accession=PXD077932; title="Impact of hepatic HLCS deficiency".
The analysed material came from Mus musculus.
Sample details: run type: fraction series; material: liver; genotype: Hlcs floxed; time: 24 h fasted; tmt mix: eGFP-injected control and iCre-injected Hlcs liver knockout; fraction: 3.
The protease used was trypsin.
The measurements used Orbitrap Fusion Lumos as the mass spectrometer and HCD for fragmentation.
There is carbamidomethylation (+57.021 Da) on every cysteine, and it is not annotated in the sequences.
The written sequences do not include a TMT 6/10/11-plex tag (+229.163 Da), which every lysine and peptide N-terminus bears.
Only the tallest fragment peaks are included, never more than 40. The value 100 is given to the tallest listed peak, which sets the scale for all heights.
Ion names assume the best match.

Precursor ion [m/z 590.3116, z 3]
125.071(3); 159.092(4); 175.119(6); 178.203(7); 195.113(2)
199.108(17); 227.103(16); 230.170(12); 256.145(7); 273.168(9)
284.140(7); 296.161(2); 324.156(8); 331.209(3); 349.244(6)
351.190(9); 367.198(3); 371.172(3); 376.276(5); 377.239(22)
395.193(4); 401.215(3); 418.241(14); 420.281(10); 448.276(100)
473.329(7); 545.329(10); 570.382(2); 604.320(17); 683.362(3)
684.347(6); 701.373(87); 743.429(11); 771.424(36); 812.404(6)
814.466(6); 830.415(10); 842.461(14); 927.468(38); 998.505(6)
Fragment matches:
b2 448.276
y6 701.373
y8 927.468
b5 771.424
b1 377.239
y5 604.320
internal PE-CO 199.108
internal PE 227.103
b6 842.461
y4 418.241
intact tag 230.170
a5 743.429
b3 545.329
y7 830.415
a2 420.281
y6++ 351.190
internal PPE 324.156
internal PW 284.140
internal PW-CO 256.145
y7-H2O 812.404
a6 814.466
a1 349.244
y6-NH3 684.347
y1 175.119
y9 998.505
internal APPE 395.193
imm W 159.092
y4-NH3 401.215
y3 331.209
y6-H2O 683.362
internal PWS 371.172
internal PP 195.113
Peptide candidates:
1) FAPPEAPEPWSGVR, 99%
Matched intensity: 93%; Backbone bonds with an ion: 11 of 13; Neutral mass: 1767.913 Da